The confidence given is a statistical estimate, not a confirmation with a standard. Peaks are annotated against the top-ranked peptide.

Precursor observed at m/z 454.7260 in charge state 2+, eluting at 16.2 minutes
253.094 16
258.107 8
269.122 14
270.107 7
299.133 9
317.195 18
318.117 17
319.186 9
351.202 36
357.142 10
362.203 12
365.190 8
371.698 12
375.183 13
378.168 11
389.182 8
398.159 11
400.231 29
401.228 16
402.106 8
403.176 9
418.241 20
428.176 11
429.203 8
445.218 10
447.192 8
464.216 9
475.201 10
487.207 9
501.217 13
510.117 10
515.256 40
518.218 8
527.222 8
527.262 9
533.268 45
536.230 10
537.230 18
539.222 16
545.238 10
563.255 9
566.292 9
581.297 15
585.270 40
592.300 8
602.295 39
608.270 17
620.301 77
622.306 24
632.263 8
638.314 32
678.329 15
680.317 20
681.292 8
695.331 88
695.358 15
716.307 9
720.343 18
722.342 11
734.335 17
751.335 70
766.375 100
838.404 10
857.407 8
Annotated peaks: y3 351.202, y8-NH3++ 375.183, internal TEF 378.168, b6 429.203, y5 581.297, y6-H2O 620.301, y6 638.314, y7 695.331, y8 766.375
ID: AAAGGTEFGK [99%]
Modifications: none; Error: -2.7 ppm; Explained intensity: 31%; Cleavages seen: 6 of 9; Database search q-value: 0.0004; Observed mass: 907.437 Da; Order not fixed by the main ion series: F8-K10
Another precursor seems to contribute: GVMSDTAAR (2+, m/z 454.22): y3 317.195, y4 418.241, y5 533.268, y7 751.335

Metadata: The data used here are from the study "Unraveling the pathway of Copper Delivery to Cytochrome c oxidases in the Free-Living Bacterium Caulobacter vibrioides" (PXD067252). Organism(s): Caulobacter vibrioides NA1000. The sample: strain: NA1000; material: whole cells. Cleavage enzyme: trypsin. Measurements were performed with timsTOF Pro as the instrument.